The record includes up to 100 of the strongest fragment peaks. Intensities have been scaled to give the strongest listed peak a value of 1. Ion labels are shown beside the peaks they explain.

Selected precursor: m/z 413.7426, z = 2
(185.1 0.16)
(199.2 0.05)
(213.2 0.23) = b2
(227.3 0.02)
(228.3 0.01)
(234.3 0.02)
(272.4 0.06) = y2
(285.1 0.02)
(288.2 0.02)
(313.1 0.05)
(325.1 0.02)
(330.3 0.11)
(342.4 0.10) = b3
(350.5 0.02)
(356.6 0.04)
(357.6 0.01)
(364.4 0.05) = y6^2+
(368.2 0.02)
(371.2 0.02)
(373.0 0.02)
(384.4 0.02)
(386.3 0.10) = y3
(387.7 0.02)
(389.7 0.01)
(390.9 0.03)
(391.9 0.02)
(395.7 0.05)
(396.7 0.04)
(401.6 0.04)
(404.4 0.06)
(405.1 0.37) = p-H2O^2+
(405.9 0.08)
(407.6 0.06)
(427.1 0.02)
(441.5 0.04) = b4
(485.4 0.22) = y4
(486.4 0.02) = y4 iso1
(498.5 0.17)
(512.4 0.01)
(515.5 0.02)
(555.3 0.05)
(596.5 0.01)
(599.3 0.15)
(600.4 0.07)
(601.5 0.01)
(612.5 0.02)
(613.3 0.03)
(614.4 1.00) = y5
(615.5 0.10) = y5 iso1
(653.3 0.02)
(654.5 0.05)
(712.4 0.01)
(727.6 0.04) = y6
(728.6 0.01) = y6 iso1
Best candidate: VLEVNPR
Assignment confidence: confident, 99%
Formula: C36H63N11O11 | Theoretical neutral mass: 825.4709 Da | Share of listed intensity explained: 58% | Bonds covered: 5 of 6 | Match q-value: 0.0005 | Precursor neutral mass: 825.471 Da | Order not fixed by the main ion series: P6-R7

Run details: Proteolysis was carried out with trypsin. Acquisition instrument: LTQ Orbitrap. Fragment tolerance: 0.5 m/z.